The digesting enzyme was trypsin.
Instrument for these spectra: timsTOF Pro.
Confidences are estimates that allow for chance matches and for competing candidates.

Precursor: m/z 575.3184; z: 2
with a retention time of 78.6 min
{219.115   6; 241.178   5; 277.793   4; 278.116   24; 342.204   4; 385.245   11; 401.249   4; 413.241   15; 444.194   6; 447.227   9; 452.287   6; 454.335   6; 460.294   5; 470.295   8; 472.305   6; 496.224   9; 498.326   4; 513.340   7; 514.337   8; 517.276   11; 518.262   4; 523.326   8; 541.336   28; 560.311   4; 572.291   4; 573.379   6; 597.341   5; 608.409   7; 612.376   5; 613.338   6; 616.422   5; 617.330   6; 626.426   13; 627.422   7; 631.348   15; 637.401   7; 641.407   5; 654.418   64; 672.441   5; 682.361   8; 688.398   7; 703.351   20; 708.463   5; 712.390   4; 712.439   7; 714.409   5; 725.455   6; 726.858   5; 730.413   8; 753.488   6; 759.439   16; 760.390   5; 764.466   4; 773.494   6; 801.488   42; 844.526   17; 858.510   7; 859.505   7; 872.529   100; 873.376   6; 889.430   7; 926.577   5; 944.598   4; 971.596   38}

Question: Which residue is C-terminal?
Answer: C (cysteine).

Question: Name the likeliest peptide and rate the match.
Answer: KLLDAIFAVC[Carbamidomethyl] [confident]

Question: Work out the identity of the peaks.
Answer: 219.115 FA internal | 278.116 y2 | 342.204 LLD internal | 401.249 b7(2+) | 413.241 LLDA internal | 447.227 DAIF internal | 452.287 b4-18 | 470.295 b4 | 496.224 y4 | 513.340 a5 | 523.326 b5-18 | 541.336 b5 | 626.426 a6 | 637.401 b6-17 | 654.418 b6 | 773.494 a7 | 801.488 b7 | 844.526 a8 | 872.529 b8 | 971.596 b9